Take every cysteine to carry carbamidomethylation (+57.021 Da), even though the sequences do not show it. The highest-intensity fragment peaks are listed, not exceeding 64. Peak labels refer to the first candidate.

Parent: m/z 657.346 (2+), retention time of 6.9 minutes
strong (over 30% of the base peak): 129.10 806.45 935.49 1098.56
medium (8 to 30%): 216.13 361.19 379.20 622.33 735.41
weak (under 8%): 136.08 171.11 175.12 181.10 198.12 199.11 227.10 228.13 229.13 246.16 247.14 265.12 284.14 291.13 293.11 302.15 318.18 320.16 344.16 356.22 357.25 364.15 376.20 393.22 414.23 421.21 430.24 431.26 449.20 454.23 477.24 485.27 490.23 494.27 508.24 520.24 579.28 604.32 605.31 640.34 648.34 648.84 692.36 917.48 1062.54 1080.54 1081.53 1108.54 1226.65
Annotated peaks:
mz,ion
175.12,y1 +R
246.16,y2 +A
393.22,y3 +F
494.27,y4 +T
622.33,y5 +Q
735.41,y6 +L
806.45,y7 +A
935.49,y8 +E
1098.56,y9 +Y
1226.65,y10 +K
216.13,b2 +SK
379.20,b3 +Y
508.24,b4 +E
579.28,b5 +A
692.36,b6 +L
229.13,y2-NH3
376.20,y3-NH3
477.24,y4-NH3
604.32,y5-H2O
605.31,y5-NH3
917.48,y8-H2O
1080.54,y9-H2O
1081.53,y9-NH3
198.12,b2-H2O
199.11,b2-NH3
361.19,b3-H2O
490.23,b4-H2O
648.34,p-H2O 2+
648.84,p-NH3 2+
265.12,int(YE-CO)
293.11,int(YE)
302.15,int(TFA-H2O)
320.16,int(TFA)
364.15,int(YEA)
414.23,int(ALQT)
421.21,int(KYE)
136.08,Imm-Y
Leading candidate: SKYEALQTFAR
Confidence in the match: firm, 99%
Cleavages seen: 10 of 10
Observed mass: 1312.677 Da

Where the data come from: Enzyme: trypsin. Instrument for these spectra: Orbitrap Fusion Lumos.